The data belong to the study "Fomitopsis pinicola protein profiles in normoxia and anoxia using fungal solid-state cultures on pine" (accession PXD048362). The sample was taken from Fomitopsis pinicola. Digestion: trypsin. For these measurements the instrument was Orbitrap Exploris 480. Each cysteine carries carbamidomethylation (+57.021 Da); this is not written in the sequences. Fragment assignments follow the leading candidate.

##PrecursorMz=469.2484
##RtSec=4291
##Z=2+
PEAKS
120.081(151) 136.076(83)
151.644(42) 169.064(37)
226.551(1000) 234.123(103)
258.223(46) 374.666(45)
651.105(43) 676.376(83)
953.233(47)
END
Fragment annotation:
| m/z | ion |
|---|---|
| 676.376 | y6+ |
| 234.123 | a2+ |
| 120.081 | imm. F |
Top hit: FNPFSAVR, 60%
Observed mass: 936.482 Da